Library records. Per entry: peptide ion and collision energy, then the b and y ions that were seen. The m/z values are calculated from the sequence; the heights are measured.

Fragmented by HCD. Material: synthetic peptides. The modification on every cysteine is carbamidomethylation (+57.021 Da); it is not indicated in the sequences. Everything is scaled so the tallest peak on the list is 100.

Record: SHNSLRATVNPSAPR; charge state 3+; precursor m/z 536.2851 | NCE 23
'175.119': 1 <y1>,
'225.098': 51 <b2>,
'264.150': 11 <y5²⁺>,
'272.172': 1 <y2>,
'321.172': 5 <y6²⁺>,
'339.141': 5 <b3>,
'343.209': 1 <y3>,
'348.183': 1 <b6²⁺>,
'370.706': 1 <y7²⁺>,
'383.701': 2 <b7²⁺>,
'426.173': 2 <b4>,
'430.241': 3 <y4>,
'434.225': 9 <b8²⁺>,
'483.759': 14 <b9²⁺>,
'527.294': 24 <y5>,
'534.799': 3 <y10²⁺>,
'540.781': 39 <b10²⁺>,
'589.307': 1 <b11²⁺>,
'591.341': 5 <y11²⁺>,
'632.823': 2 <b12²⁺>,
'634.857': 21 <y12²⁺>,
'641.337': 11 <y6>,
'668.342': 1 <b13²⁺>,
'691.879': 100 <y13²⁺>,
'740.405': 2 <y7>,
'841.453': 1 <y8>,
'867.443': 1 <b8>,
'966.512': 3 <b9>,
'1080.554': 3 <b10>

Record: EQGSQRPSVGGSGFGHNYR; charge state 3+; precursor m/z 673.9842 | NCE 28
'175.119': 3 <y1>,
'258.108': 10 <b2>,
'295.146': 6 <y4²⁺>,
'315.130': 1 <b3>,
'323.656': 7 <y5²⁺>,
'338.182': 3 <y2>,
'397.191': 6 <y6²⁺>,
'425.701': 10 <y7²⁺>,
'452.225': 6 <y3>,
'469.217': 6 <y8²⁺>,
'485.241': 1 <b9²⁺>,
'497.728': 8 <y9²⁺>,
'526.239': 13 <y10²⁺>,
'575.773': 3 <y11²⁺>,
'585.779': 1 <b12²⁺>,
'589.284': 8 <y4>,
'614.289': 2 <b13²⁺>,
'619.289': 1 <y12²⁺>,
'646.306': 21 <y5>,
'686.322': 3 <b6>,
'687.823': 1 <b14²⁺>,
'745.866': 6 <y14²⁺>,
'784.864': 2 <b16²⁺>,
'793.374': 7 <y6>,
'809.895': 8 <y15²⁺>,
'850.395': 13 <y7>,
'853.411': 13 <y16²⁺>,
'870.406': 1 <b8>,
'881.922': 100 <y17²⁺>,
'937.427': 6 <y8>,
'945.951': 2 <y18²⁺>,
'969.475': 2 <b9>,
'994.449': 5 <y9>,
'1026.496': 2 <b10>,
'1051.470': 13 <y10>,
'1083.518': 1 <b11>,
'1150.539': 1 <y11>,
'1170.550': 1 <b12>,
'1227.571': 1 <b13>,
'1334.624': 1 <y13>

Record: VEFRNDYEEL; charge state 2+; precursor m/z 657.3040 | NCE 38
'132.102': 37 <y1>,
'229.118': 13 <b2>,
'261.145': 5 <y2>,
'532.288': 7 <b4>,
'761.358': 100 <b6>,
'924.421': 24 <b7>,
'1053.464': 31 <b8>,
'1085.490': 9 <y8>,
'1182.506': 7 <b9>

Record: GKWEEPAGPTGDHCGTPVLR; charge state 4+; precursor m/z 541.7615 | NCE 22
'175.119': 1 <y1>,
'186.124': 7 <b2>,
'242.666': 9 <y4²⁺>,
'288.203': 1 <y2>,
'293.190': 1 <y5²⁺>,
'315.648': 5 <b5²⁺>,
'364.174': 31 <b6²⁺>,
'372.203': 2 <b3>,
'387.271': 1 <y3>,
'399.693': 37 <b7²⁺>,
'401.716': 2 <y7²⁺>,
'428.203': 31 <b8²⁺>,
'437.215': 93 <y12³⁺>,
'456.223': 51 <y13³⁺>,
'470.245': 2 <y8²⁺>,
'476.730': 2 <b9²⁺>,
'479.902': 1 <y14³⁺>,
'484.324': 15 <y4>,
'501.246': 8 <b4>,
'512.253': 64 <y15³⁺>,
'527.254': 4 <b10²⁺>,
'527.759': 4 <y9²⁺>,
'555.267': 4 <y16³⁺>,
'556.269': 18 <y10²⁺>,
'560.907': 1 <b16³⁺>,
'598.281': 2 <y17³⁺>,
'606.793': 23 <y11²⁺>,
'613.278': 3 <b12²⁺>,
'630.288': 36 <b5>,
'642.393': 2 <y6>,
'655.320': 78 <y12²⁺>,
'660.307': 3 <y18³⁺>,
'681.807': 1 <b13²⁺>,
'683.830': 100 <y13²⁺>,
'719.349': 21 <y14²⁺>,
'727.341': 1 <b6>,
'767.875': 12 <y15²⁺>,
'798.378': 26 <b7>,
'802.424': 2 <y7>,
'840.857': 2 <b16²⁺>,
'855.400': 21 <b8>